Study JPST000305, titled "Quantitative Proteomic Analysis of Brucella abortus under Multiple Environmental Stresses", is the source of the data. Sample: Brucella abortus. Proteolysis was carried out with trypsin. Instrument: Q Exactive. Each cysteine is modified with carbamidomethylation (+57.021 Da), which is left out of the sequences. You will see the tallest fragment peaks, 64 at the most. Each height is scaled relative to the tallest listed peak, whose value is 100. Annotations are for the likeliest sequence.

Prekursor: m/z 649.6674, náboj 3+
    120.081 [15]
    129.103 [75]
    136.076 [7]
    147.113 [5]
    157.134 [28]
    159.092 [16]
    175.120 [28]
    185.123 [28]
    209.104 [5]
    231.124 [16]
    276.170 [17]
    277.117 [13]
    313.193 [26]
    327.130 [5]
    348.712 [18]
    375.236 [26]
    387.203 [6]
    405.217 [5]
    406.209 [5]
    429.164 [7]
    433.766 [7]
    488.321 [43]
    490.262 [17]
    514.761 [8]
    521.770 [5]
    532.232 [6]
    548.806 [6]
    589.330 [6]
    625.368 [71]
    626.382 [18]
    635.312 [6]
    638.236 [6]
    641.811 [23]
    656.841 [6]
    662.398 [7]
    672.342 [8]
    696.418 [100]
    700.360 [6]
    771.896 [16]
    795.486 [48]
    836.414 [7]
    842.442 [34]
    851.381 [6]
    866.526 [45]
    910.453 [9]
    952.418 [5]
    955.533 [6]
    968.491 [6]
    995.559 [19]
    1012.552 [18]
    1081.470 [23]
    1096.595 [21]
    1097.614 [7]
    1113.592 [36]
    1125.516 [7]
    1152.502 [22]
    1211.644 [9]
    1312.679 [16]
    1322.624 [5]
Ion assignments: 120.081 [Imm-F]; 175.120 [y(1)]; 209.104 [AH internal]; 276.170 [b(2)]; 277.117 [FE internal]; 313.193 [y(5)^2+]; 348.712 [y(6)^2+]; 375.236 [y(3)]; 387.203 [b(3)-18]; 405.217 [b(3)]; 433.766 [y(8)^2+]; 488.321 [y(4)]; 532.232 [b(9)-18^2+]; 548.806 [y(10)^2+]; 625.368 [y(5)]; 635.312 [b(5)]; 656.841 [y(12)^2+]; 696.418 [y(6)]; 771.896 [y(14)^2+]; 795.486 [y(7)]; 836.414 [b(15)^2+]; 851.381 [b(7)]; 866.526 [y(8)]; 952.418 [b(8)]; 995.559 [y(9)]; 1081.470 [b(9)]; 1096.595 [y(10)]; 1152.502 [b(10)]; 1211.644 [y(11)]; 1312.679 [y(12)]; 1322.624 [b(12)]
Best match: KFETETDTEAVAHLVTR
ID confidence: 0.99
Elemental formula: C84H135N23O30
Calculated mass: 1945.9745 Da
Matched intensity: 61%
Backbone bonds with an ion: 14 of 16
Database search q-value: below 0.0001
Protein: Glutamine--fructose-6-phosphate aminotransferase [isomerizing] (glmS, Q577Y1)
Position in protein: 117-133
Residues whose order the peaks leave open: K1-F2, T4-E5